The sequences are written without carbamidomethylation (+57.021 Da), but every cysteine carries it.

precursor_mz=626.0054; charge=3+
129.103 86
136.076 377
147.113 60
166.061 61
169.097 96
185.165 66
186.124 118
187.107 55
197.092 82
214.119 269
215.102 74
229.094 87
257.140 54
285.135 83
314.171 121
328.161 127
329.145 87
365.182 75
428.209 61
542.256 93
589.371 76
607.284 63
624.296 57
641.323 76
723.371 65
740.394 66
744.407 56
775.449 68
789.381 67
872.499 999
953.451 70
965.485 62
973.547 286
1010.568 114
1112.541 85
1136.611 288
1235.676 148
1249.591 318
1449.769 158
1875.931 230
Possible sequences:
* VNNVDVVYTPWSNLKK (prob. 99%)
PTMs: none | Calculated monoisotopic mass: 1874.9890 Da | Error: +2.8 ppm | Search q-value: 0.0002 | Observed mass: 1874.994 Da
Peak labels:
129.103 86 y1-H2O
136.076 377 immonium Y
147.113 60 y1
166.061 61 unknown
169.097 96 unknown
185.165 66 unknown
186.124 118 a2
187.107 55 int VD-CO
197.092 82 b2-NH3
214.119 269 b2
215.102 74 int VD
229.094 87 int NN
257.140 54 unknown
285.135 83 unknown
314.171 121 int VDV
328.161 127 b3
329.145 87 int NVD
365.182 75 unknown
428.209 61 unknown
542.256 93 b5
589.371 76 y5
607.284 63 unknown
624.296 57 b6-NH3
641.323 76 b6
723.371 65 b7-NH3
740.394 66 b7
744.407 56 unknown
775.449 68 y6
789.381 67 unknown
872.499 999 y7
953.451 70 unknown
965.485 62 unknown
973.547 286 y8
1010.568 114 unknown
1112.541 85 unknown
1136.611 288 y9
1235.676 148 y10
1249.591 318 unknown
1449.769 158 y12
1875.931 230 unknown

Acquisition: The sample was sourced from Arabidopsis thaliana. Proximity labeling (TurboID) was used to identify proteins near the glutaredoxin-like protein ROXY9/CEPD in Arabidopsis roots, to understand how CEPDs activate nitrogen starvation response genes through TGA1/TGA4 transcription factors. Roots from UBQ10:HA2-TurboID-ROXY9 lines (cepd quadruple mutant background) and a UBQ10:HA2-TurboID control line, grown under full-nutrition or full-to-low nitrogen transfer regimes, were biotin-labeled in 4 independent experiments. Recorded for this sample: strain: Col-0; material: root; treatment: biotin 150 µM, 1 h; extract: streptavidin pull-down of biotinylated proteins. Enzyme: trypsin. MS used: Q Exactive HF. Fragment peaks have been charge-reduced to 1+ wherever their charge could be determined.